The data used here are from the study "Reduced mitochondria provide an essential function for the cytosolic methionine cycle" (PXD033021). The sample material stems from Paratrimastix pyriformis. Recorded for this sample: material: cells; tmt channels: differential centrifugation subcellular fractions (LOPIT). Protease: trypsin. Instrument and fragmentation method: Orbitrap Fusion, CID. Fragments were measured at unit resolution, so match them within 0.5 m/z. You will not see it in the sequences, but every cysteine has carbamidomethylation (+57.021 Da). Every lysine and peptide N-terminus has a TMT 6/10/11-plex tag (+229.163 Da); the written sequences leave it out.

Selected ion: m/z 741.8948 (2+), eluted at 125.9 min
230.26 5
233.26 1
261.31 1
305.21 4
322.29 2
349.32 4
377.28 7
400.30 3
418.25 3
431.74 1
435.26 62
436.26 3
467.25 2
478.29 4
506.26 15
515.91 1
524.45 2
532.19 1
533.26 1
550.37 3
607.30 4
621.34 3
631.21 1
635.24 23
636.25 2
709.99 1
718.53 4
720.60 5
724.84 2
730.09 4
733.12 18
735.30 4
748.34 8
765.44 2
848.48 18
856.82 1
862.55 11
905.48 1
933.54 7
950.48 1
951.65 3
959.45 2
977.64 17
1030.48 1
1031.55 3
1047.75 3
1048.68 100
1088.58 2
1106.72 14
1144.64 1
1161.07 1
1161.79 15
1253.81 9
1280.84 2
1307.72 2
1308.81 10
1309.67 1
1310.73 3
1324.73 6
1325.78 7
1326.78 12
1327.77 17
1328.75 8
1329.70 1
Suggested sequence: FEEINADLFR (0.50) / FEELNADLFR (0.50)
Precursor neutral mass: 1481.775 Da
Labelled peaks under the best match: 305.21: y2-NH3; 349.32: a1; 377.28: b1; 418.25: y3-NH3; 435.26: y3; 436.26: y3+i; 478.29: a2; 506.26: b2; 550.37: y4; 607.30: a3; 621.34: y5; 635.24: b3; 636.25: b3+i; 718.53: y6-NH3; 720.60: a4; 733.12: parent-H2O²⁺; 735.30: y6; 748.34: b4; 848.48: y7; 862.55: b5; 933.54: b6; 959.45: y8-H2O; 977.64: y8; 1031.55: b7-NH3; 1048.68: b7; 1106.72: y9; 1161.79: b8; 1308.81: b9; 1309.67: b9+i